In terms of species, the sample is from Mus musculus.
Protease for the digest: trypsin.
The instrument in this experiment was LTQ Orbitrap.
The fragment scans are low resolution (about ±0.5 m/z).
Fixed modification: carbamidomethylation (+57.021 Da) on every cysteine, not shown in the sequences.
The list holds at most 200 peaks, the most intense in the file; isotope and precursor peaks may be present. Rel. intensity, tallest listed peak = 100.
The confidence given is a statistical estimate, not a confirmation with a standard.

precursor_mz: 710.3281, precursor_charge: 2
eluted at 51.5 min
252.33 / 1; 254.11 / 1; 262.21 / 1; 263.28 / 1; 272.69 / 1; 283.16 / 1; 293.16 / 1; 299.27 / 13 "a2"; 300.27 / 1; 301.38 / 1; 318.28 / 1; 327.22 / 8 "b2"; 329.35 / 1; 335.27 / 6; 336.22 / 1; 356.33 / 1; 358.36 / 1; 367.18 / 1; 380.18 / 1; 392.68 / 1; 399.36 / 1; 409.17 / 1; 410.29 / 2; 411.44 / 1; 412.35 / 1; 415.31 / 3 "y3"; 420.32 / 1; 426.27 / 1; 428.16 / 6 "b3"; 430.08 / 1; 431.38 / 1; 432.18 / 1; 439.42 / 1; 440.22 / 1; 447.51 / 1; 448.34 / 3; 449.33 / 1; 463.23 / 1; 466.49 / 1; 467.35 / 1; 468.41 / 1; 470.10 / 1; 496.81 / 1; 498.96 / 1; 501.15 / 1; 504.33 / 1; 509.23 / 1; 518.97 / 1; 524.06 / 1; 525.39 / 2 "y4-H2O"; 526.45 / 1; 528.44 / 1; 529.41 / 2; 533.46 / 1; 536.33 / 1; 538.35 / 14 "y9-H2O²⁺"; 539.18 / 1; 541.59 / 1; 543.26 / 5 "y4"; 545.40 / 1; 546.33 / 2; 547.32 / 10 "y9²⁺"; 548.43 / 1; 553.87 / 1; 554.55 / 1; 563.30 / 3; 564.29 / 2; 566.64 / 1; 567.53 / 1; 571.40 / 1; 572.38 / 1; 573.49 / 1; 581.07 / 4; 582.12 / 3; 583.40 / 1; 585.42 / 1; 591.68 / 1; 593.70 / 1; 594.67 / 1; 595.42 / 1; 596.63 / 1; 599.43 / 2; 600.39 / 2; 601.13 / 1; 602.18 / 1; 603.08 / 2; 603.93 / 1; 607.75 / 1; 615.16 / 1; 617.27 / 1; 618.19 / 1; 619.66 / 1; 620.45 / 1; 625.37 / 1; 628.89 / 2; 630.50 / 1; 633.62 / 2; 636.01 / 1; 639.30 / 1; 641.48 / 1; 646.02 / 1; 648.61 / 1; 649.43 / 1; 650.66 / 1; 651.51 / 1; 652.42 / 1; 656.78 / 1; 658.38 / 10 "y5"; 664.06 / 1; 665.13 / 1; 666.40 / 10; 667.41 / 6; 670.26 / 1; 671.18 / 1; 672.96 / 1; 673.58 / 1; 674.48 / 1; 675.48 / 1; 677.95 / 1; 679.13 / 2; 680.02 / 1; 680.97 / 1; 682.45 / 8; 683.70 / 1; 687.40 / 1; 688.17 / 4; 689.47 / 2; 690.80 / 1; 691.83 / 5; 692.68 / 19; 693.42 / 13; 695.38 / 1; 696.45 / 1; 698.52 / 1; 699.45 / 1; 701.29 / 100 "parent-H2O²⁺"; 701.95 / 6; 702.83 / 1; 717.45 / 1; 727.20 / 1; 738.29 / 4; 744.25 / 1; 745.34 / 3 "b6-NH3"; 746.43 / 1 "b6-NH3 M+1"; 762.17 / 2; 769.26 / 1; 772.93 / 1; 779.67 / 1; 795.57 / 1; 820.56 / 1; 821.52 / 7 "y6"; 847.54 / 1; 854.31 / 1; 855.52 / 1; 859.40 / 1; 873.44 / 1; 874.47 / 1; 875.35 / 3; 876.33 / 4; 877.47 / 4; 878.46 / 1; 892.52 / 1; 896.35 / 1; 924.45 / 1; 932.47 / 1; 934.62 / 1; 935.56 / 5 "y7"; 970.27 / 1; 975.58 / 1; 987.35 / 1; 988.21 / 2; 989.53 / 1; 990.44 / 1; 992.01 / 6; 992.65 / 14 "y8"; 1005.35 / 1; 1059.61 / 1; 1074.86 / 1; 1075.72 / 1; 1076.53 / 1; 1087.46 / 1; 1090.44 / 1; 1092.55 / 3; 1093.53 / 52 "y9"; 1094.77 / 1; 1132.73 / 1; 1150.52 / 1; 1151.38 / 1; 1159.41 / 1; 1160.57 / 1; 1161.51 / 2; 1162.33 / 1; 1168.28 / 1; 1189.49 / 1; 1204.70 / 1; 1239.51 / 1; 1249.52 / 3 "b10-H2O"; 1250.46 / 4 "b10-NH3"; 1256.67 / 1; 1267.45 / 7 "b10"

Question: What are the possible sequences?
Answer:
#1 YYTGNYDQYVK[Label:13C(6)] [confident]

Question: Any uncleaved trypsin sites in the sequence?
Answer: No missed cleavages.

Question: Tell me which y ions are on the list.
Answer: y3, y4, y5, y6, y7, y8 and y9.

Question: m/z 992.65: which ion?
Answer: The peak at m/z 992.65 is the ion y8, which here means the last 8 residues (GNYDQYVK), charge 1+.